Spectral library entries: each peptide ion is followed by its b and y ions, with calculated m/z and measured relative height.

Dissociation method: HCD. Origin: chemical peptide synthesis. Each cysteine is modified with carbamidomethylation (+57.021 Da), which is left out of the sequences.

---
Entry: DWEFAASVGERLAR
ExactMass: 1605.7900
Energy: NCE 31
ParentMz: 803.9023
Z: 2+
moz: [175.119,302.114,359.240,431.156,479.775,515.341,588.828,649.262,653.349,746.389,887.506,958.543,1029.580,1432.686]
RelativeIntensity: [10,13,3,11,4,4,21,4,7,100,3,5,6,7]
ann: ["y1","b2","y3","b3","y9++","y4","y11++","b5","y12++","y13++","y8","y9","y10","b13"]

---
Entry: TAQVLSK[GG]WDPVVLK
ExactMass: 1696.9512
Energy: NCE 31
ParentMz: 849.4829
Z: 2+
moz: [147.113,173.092,260.197,301.151,359.265,400.219,458.334,513.303,549.819,555.386,593.335,600.335,649.877,670.413,699.411,763.440,842.473,856.493,1028.552,1098.631,1143.579,1185.663,1298.747,1339.700,1397.815,1438.769,1525.874]
RelativeIntensity: [16,15,32,77,20,48,2,18,3,100,7,6,8,24,5,5,8,44,5,23,15,73,52,5,18,4,2]
ann: ["y1","b2","y2","b3","y3","b4","y4","b5","y8++","y5","y9++","b6","y10++","y6","y11++","y12++","b7","y7","b8","y8","b9","y9","y10","b11","y11","b12","y12"]

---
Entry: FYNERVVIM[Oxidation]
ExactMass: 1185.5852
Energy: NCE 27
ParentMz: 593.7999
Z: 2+
moz: [166.053,279.137,311.139,378.206,405.201,425.182,454.735,477.274,511.277,520.266,633.375,710.326,762.418,809.394,876.461,908.462,1021.547,1039.524]
RelativeIntensity: [86,58,15,3,4,4,6,1,2,4,9,7,15,17,100,71,61,19]
ann: ["y1","y2","b2","y3","b6++","b3","b7++","y4","b8++","y8++","y5","b5","y6","b6","y7","b7","b8","y8"]

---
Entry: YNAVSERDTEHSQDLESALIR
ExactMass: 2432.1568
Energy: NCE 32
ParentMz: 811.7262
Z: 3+
moz: [175.119,278.114,288.203,349.151,401.287,448.219,472.324,559.356,583.260,634.833,651.789,688.399,695.305,699.355,749.878,759.334,801.483,807.392,816.848,820.395,873.390,885.442,916.510,935.422,937.911,949.964,993.480,1016.946,1036.469,1043.014,1044.568,1073.488,1078.533,1131.600,1135.554,1165.512,1268.659,1302.571,1389.603,1498.750]
RelativeIntensity: [59,100,10,79,6,8,11,56,2,27,35,54,27,5,8,16,80,8,39,5,15,8,58,20,4,4,45,4,6,21,48,5,32,77,15,76,9,11,2,2]
ann: ["y1","b2","y2","b3","y3","b4","y4","y5","b10++","y11++","b11++","y6","b12++","y12++","y13++","b13++","y7","y14++","b14++","b7","b15++","y15++","y8","b8","b16++","y16++","y17++","b18++","b9","y18++","y9","b19++","y19++","y10","y20++","b10","y11","b11","b12","y13"]

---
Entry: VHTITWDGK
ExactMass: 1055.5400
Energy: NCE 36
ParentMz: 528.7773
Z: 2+
moz: [147.113,204.134,237.135,319.161,338.182,451.266,479.243,505.241,552.314,606.288,719.372,820.420,957.479]
RelativeIntensity: [11,65,100,29,17,1,16,22,1,32,14,35,2]
ann: ["y1","y2","b2","y3","b3","b4","y8++","y4","b5","y5","y6","y7","y8"]

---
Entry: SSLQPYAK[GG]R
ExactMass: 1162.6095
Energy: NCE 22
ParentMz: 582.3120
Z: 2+
moz: [175.071,175.119,288.155,374.709,416.214,438.738,488.294,495.280,538.796,651.357,748.410,876.469]
RelativeIntensity: [2,1,7,4,25,5,2,7,1,3,100,9]
ann: ["b2","y1","b3","y5++","b4","y6++","y3","y7++","y8++","y4","y5","y6"]

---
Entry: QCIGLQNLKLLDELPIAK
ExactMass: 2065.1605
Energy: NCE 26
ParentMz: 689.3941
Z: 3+
moz: [147.113,218.150,289.096,402.181,428.287,449.766,506.308,541.371,570.355,572.286,584.829,626.897,670.413,683.919,698.884,747.948,763.406,785.440,804.490,819.948,833.001,889.543,898.524,927.472,969.558,1011.608,1139.703]
RelativeIntensity: [5,5,19,5,18,3,3,5,8,3,4,4,15,12,1,36,3,31,14,3,100,49,18,3,7,15,4]
ann: ["y1","y2","b2","b3","y4","y8++","y9++","y5","y10++","b5","b10++","y11++","y6","y12++","b12++","y13++","b13++","y7","y14++","b14++","y15++","y16++","y8","b8","y17++","y9","y10"]

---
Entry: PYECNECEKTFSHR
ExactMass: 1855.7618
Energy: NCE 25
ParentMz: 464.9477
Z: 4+
moz: [156.593,175.119,200.109,259.145,261.123,273.643,312.178,324.167,355.503,388.214,390.166,398.517,399.210,452.735,489.875,532.751,532.889,546.278,550.197,587.244,597.272,647.326,654.294,656.253,664.240,734.309,775.421,793.282,798.830,1082.355]
RelativeIntensity: [3,10,6,1,17,4,14,10,6,7,18,3,33,17,7,100,6,17,17,15,28,21,14,7,15,17,4,6,7,3]
ann: ["y2++","y1","y3++","y6+++","b2","y4++","y2","y5++","y8+++","y6++","b3","y9+++","y3","y7++","y11+++","y8++","y12+++","y4","b4","y13+++","y9++","y5","y10++","b10++","b5","y11++","y6","b6","y12++","b8"]

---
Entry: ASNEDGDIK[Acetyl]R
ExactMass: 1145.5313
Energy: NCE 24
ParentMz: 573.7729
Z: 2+
moz: [159.076,175.119,273.119,345.224,402.162,437.717,458.309,486.717,494.738,517.189,538.254,573.336,630.357,689.237,745.384,802.321,874.427,972.427,988.469,1075.501]
RelativeIntensity: [13,20,11,25,23,3,21,2,56,17,26,18,69,5,100,2,39,4,19,2]
ann: ["b2","y1","b3","y2","b4","y7++","y3","b9++","y8++","b5","y9++","y4","y5","b7","y6","b8","y7","b9","y8","y9"]

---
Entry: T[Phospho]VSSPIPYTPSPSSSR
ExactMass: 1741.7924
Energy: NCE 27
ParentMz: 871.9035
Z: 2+
moz: [281.090,533.268,539.762,644.830,665.291,688.346,717.353,818.400,981.464,1078.516,1191.600,1288.653,1375.685]
RelativeIntensity: [4,4,18,11,3,11,22,10,3,100,4,16,4]
ann: ["b2","y5","y10++","y12++","b6","y13++","y7","y8","y9","y10","y11","y12","y13"]